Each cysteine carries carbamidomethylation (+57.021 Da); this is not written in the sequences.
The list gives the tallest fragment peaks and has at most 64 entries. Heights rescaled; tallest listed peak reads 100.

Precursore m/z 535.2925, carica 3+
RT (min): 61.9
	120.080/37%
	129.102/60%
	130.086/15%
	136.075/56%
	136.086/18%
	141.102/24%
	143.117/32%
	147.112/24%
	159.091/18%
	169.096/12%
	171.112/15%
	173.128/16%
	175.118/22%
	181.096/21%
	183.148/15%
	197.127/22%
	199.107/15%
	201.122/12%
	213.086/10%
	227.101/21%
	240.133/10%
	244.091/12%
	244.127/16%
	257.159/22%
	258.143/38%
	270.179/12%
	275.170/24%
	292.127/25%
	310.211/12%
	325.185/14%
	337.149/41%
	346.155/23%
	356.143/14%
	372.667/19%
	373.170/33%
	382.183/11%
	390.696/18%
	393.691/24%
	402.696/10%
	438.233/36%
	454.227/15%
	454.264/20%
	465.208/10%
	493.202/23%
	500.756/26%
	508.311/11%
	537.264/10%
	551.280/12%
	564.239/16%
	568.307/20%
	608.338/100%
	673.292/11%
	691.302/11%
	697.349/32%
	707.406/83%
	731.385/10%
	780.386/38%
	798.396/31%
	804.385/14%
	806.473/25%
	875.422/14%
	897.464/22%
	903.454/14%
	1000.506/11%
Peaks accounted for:
m/z 608.338: y5
m/z 707.406: y6
m/z 129.102: y1-H2O
m/z 136.075: immonium Y
m/z 780.386: b7-H2O
m/z 258.143: y2-NH3
m/z 438.233: y3
m/z 697.349: b6
m/z 143.117: int(GL-CO)
m/z 798.396: b7
m/z 806.473: y7
m/z 292.127: int(YQ)
m/z 147.112: y1
m/z 275.170: y2
m/z 257.159: y2-H2O
m/z 897.464: b8
m/z 227.101: b2-NH3
m/z 454.264: b4
m/z 568.307: b5
m/z 390.696: b7-H2O 2+
m/z 244.127: b2
m/z 173.128: int(TV-CO)
m/z 454.227: int(PLNE)
m/z 130.086: y1-NH3
m/z 171.112: int(GL)
m/z 325.185: int(PLN)
m/z 201.122: int(TV)
m/z 551.280: b5-NH3
m/z 270.179: int(VGL)
m/z 244.091: int(NE)
m/z 213.086: int(DP)
Peptide: KDPLNETVVGLYQK (0.99)
Precursor mass error: -3.8 ppm | Bonds covered: 10 of 13 | Observed mass: 1602.856 Da

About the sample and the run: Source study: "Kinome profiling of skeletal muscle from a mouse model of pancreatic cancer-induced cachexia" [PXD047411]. The sample is from Mus musculus. Digestion: trypsin. Acquired on Q Exactive HF with HCD.